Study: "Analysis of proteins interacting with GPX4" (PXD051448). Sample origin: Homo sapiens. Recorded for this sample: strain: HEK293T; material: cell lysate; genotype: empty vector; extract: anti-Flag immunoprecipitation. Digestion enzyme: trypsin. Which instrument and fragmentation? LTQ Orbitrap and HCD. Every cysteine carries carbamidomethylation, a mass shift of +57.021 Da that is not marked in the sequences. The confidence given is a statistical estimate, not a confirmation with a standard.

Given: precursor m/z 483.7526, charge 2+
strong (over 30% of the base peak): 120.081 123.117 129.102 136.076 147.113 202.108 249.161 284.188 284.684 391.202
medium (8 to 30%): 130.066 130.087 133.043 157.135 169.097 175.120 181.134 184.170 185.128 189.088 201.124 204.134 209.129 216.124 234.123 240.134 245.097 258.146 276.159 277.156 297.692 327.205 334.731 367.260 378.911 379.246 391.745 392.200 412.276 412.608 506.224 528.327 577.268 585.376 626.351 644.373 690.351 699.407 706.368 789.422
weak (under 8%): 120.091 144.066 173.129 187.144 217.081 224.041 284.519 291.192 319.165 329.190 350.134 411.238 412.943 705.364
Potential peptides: {"LYLADPM(ox)K": "favoured, 65%", "LYLADP(ox)MK": "outside chance, 5%"}
The doubt is over which residue is modified.
Neutral mass: 965.491 Da
Annotation (first sequence): 136.076 is imm(Y); 249.161 is a2; 391.202 is y3; 129.102 is y1-18; 147.113 is y1; 626.351 is y6-64; 690.351 is y6; 277.156 is b2; 130.087 is y1-17; 577.268 is y5; 327.205 is y3-64; 789.422 is y7-64; 506.224 is y4